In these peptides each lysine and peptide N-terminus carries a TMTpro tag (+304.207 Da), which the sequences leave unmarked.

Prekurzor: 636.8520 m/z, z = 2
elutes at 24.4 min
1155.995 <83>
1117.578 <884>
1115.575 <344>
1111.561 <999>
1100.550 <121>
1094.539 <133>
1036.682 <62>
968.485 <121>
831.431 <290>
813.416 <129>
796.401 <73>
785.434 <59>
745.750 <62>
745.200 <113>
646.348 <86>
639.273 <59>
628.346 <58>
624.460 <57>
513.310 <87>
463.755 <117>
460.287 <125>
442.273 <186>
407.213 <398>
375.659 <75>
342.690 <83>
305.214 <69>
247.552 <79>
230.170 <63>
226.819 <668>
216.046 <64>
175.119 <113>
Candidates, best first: {"HANGEIATR": "firm, 99%"}
Modifications: only the fixed ones | Chemical formula: C47[13C]7H90N16[15N]2O17 | Theoretical neutral mass: 1271.6907 Da | Error: -1.0 ppm | Explained intensity: 29% | Bond coverage: 7 of 8 | Observed mass: 1271.689 Da
Explained peaks: 175.119: y1; 305.214: cleaved tag; 342.690: b4++; 407.213: b5++; 442.273: b1; 460.287: y4; 463.755: b6++; 513.310: b2; 646.348: y6; 813.416: b5; 831.431: y8

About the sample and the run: Digest: trypsin. Which instrument? Orbitrap Fusion Lumos.